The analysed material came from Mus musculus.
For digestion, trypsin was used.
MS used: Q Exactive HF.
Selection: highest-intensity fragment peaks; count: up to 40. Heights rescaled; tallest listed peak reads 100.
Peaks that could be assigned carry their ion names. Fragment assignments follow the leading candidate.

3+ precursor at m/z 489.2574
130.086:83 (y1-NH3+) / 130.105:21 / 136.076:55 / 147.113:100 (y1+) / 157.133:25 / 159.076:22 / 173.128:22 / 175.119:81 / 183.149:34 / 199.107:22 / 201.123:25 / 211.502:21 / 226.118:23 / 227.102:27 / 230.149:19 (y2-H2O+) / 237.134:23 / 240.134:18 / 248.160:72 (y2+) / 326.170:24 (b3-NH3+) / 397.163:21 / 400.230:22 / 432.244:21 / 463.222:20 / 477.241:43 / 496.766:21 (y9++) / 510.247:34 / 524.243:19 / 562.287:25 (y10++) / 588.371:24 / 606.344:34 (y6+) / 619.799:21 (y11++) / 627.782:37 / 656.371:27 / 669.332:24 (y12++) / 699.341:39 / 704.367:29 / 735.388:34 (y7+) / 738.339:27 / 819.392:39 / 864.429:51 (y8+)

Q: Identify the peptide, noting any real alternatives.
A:
- KVDMKEESSALTK	near certain, 99%

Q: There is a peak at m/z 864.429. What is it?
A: The peak at m/z 864.429 is assigned to y8+, which represents the last 8 residues (EESSALTK), charge 1+.

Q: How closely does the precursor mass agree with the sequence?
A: The calculated m/z is 489.2571, so the error is +0.7 ppm.

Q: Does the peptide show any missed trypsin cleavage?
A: 2: after K1 and K5.